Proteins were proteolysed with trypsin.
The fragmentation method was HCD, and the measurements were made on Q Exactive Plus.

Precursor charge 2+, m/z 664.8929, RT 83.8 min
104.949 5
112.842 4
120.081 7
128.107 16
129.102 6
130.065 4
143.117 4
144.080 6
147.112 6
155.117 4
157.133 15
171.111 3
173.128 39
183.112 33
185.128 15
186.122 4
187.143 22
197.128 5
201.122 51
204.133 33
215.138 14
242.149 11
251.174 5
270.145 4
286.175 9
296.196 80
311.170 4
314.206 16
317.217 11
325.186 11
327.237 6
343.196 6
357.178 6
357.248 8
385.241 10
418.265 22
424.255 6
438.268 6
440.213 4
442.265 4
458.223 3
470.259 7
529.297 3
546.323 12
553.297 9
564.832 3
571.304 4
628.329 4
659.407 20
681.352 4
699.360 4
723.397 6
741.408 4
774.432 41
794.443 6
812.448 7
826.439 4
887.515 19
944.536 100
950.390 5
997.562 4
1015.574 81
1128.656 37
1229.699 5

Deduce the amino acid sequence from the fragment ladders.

The precursor has m/z 664.8929 and charge 2+, which gives a neutral mass of 1327.771 Da.

The y series goes from the C-terminus, and its starting value is water plus a proton (19.018):
y1 147.112: +128.094 = K
y2 204.133: +57.021 = G
y3 317.217: +113.084 = L/I
y4 418.265: +101.048 = T
y5 546.323: +128.058 = Q
y6 659.407: +113.084 = L/I
y7 774.432: +115.025 = D
y8 887.515: +113.083 = L/I
y9 944.536: +57.021 = G
y10 1015.574: +71.038 = A
y11 1128.656: +113.082 = L/I
y12 1229.699: +101.043 = T
Remaining mass between the last y ion and MH+: 99.08 = V

b series, N-terminal end first, starting from the mass of a proton (1.007):
b2 201.122: +200.115 = tentatively L/I + S, or T + V, order unknown
b3 314.206: +113.084 = L/I
b4 385.241: +71.035 = A
b5 442.265: +57.024 = G

For the matched peptide, VTLAGLDLQTIGK, the calculated mass is 1327.771 Da. Caveat: nothing in these steps tells L from I.

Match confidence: 99%
Interpreted peaks:
| m/z | ion |
|---|---|
| 944.536 | y9 |
| 1015.574 | y10 |
| 296.196 | b3-H2O |
| 201.122 | b2 |
| 774.432 | y7 |
| 173.128 | a2 |
| 1128.656 | y11 |
| 183.112 | b2-H2O |
| 204.133 | y2 |
| 418.265 | y4 |
| 187.143 | int. TL-CO |
| 659.407 | y6 |
| 887.515 | y8 |
| 314.206 | b3 |
| 157.133 | int. LA-CO |
| 185.128 | int. LA |
| 215.138 | int. TL |
| 546.323 | y5 |
| 242.149 | int. LQ |
| 317.217 | y3 |
| 325.186 | int. LQT-H2O |
| 385.241 | b4 |
| 286.175 | int. TLA |
| 357.248 | a4 |
| 470.259 | int. LDLQ |
| 129.102 | y1-H2O |
| 424.255 | b5-H2O |
| 147.112 | y1 |
| 357.178 | int. DLQ |
| 343.196 | int. LQT |
| 197.128 | int. TL-H2O |
| 1229.699 | y12 |
| 442.265 | b5 |
| 186.122 | y2-H2O |
| 997.562 | y10-H2O |
| 143.117 | int. GL-CO |
| 564.832 | y11^2 |
| 458.223 | int. DLQT |
| 171.111 | int. GL |
| 529.297 | y5-NH3 |